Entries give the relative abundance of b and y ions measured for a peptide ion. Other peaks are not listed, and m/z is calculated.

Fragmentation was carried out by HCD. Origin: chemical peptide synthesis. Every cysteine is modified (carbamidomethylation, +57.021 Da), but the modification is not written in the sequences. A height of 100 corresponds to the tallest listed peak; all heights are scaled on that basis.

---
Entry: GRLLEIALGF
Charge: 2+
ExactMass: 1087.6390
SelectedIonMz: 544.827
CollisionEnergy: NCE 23
mz: [166.086, 223.108, 336.192, 341.716, 377.235, 407.229, 433.777, 440.298, 462.287, 520.313, 569.341, 649.356, 682.425, 753.462, 866.546, 923.567]
intensity: [46, 90, 22, 1, 23, 10, 24, 3, 28, 3, 7, 2, 22, 67, 100, 52]
annotation: ["y1", "y2", "y3", "b6++", "b7++", "y4", "b8++", "b4", "b9++", "y5", "b5", "y6", "b6", "b7", "b8", "b9"]

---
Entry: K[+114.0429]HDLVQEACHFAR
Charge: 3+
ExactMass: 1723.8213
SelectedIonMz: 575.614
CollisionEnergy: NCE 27
mz: [175.119, 265.645, 345.661, 354.195, 380.204, 381.179, 393.224, 418.225, 445.701, 482.746, 495.231, 509.730, 518.265, 530.283, 559.264, 608.315, 666.809, 673.320, 690.314, 707.383, 741.849, 761.351, 835.442, 890.394, 964.485, 1018.452]
intensity: [29, 24, 30, 16, 46, 31, 43, 31, 15, 29, 21, 40, 21, 56, 33, 33, 17, 94, 100, 77, 97, 92, 34, 88, 27, 42]
annotation: ["y1", "y4++", "y5++", "b5++", "b2", "y6++", "y3", "b6++", "y7++", "b7++", "b3", "y8++", "b8++", "y4", "y9++", "b4", "b10++", "y11++", "y5", "b5", "y12++", "y6", "b6", "y7", "b7", "y8"]

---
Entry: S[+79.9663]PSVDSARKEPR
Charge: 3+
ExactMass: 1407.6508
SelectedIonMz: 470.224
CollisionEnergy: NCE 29
mz: [175.119, 265.058, 272.172, 352.090, 378.727, 422.243, 479.757, 529.291, 572.807, 621.333]
intensity: [7, 7, 89, 2, 4, 58, 94, 100, 86, 48]
annotation: ["y1", "b2", "y2", "b3", "y6++", "y7++", "y8++", "y9++", "y10++", "y11++"]

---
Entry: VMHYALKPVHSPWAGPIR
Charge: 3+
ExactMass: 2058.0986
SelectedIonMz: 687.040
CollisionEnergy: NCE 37
mz: [175.119, 231.116, 368.175, 385.256, 398.727, 442.277, 510.772, 513.314, 531.238, 602.276, 608.833, 672.880, 699.394, 715.360, 764.941, 796.446, 846.473, 883.478, 1020.537, 1119.606, 1216.659, 1344.754]
intensity: [21, 5, 54, 4, 6, 15, 7, 27, 9, 13, 10, 7, 17, 7, 2, 100, 3, 51, 25, 7, 49, 3]
annotation: ["y1", "b2", "b3", "y3", "y7++", "y4", "y9++", "y5", "b4", "b5", "y11++", "y12++", "y6", "b6", "y14++", "y7", "y15++", "y8", "y9", "y10", "y11", "y12"]

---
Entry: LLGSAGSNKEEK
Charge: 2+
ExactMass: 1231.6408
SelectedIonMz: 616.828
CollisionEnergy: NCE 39
mz: [147.113, 227.175, 276.155, 284.197, 431.717, 475.233, 503.744, 533.293, 560.286, 734.368, 791.389, 862.427, 949.458, 1006.480]
intensity: [59, 49, 14, 10, 8, 11, 12, 16, 16, 15, 66, 40, 14, 100]
annotation: ["y1", "b2", "y2", "b3", "y8++", "y9++", "y10++", "y4", "y11++", "y6", "y7", "y8", "y9", "y10"]

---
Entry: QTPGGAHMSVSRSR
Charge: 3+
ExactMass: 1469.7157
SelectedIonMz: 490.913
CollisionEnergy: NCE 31
mz: [175.119, 230.114, 411.716, 480.246, 515.764, 544.275, 572.786, 621.312, 671.836]
intensity: [1, 5, 2, 5, 2, 5, 20, 100, 2]
annotation: ["y1", "b2", "y7++", "y8++", "y9++", "y10++", "y11++", "y12++", "y13++"]

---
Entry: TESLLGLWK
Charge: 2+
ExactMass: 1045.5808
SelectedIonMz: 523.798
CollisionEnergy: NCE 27
mz: [147.113, 231.098, 318.130, 333.192, 431.214, 446.276, 503.298, 544.298, 616.382, 729.466, 816.498, 945.540]
intensity: [6, 61, 13, 22, 4, 4, 37, 3, 28, 12, 100, 4]
annotation: ["y1", "b2", "b3", "y2", "b4", "y3", "y4", "b5", "y5", "y6", "y7", "y8"]

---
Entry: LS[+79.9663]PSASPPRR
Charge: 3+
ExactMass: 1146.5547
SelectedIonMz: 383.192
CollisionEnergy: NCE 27
mz: [175.119, 263.166, 281.090, 306.682, 342.201, 385.717, 428.273, 434.243, 517.743, 525.326, 612.358, 683.395, 770.427]
intensity: [13, 6, 14, 7, 10, 66, 2, 100, 2, 11, 6, 4, 5]
annotation: ["y1", "y4++", "b2", "y5++", "y6++", "y7++", "y3", "y8++", "y9++", "y4", "y5", "y6", "y7"]

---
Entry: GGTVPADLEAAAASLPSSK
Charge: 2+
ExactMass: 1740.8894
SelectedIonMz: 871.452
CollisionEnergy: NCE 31
mz: [147.113, 216.098, 234.145, 315.166, 321.177, 418.230, 531.314, 598.283, 618.346, 689.383, 711.367, 714.372, 760.420, 763.907, 831.457, 902.494, 1031.537, 1144.621, 1259.648, 1330.685, 1427.738]
intensity: [3, 58, 8, 12, 6, 100, 14, 3, 23, 26, 4, 31, 30, 3, 27, 32, 26, 13, 12, 8, 74]
annotation: ["y1", "b3", "y2", "b4", "y3", "y4", "y5", "b7", "y6", "y7", "b8", "y15++", "y8", "y16++", "y9", "y10", "y11", "y12", "y13", "y14", "y15"]